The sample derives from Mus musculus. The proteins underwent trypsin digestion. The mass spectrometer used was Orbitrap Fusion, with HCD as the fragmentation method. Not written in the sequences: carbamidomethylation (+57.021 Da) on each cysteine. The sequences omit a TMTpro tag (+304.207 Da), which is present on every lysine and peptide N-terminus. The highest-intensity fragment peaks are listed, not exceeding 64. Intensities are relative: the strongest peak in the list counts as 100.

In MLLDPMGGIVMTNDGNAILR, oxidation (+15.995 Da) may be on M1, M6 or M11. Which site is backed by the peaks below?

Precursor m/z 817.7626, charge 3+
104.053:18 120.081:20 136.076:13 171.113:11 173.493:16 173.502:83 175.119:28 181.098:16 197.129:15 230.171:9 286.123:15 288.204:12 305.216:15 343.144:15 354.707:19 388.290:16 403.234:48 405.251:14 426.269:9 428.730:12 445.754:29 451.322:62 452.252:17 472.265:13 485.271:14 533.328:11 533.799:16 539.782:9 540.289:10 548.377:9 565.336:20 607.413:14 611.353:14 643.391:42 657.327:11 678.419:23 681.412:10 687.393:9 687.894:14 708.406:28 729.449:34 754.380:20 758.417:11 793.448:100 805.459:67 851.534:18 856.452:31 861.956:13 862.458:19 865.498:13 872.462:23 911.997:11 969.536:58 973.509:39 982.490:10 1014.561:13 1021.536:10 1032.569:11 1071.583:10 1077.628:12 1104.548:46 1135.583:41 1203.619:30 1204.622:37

The assignment to M1 agrees with b2+ at 565.336, b3+ at 678.419 and b4+ at 793.448, while the assignment to M6 does not. Agreement with b4+ at 793.448, y10+ at 1104.548 and b8+ at 1135.583 is found for M1 but not for M11. Answer: M1 (M(+15.99)LLDPMGGIVMTNDGNAILR).

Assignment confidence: near certain
Explained peaks:
104.053	immonium M
175.119	y1+
286.123	PMG internal
288.204	y2+
305.216	intact tag
343.144	PMGG internal
452.252	b1+
565.336	b2+
643.391	y6+
678.419	b3+
729.449	b4-CH4SO+
758.417	y7+
793.448	b4+
872.462	y8+
973.509	y9+
1014.561	b7-CH4SO+
1021.536	b6+
1071.583	b8-CH4SO+
1104.548	y10+
1135.583	b8+
1203.619	y11+
1204.622	y11+ isotope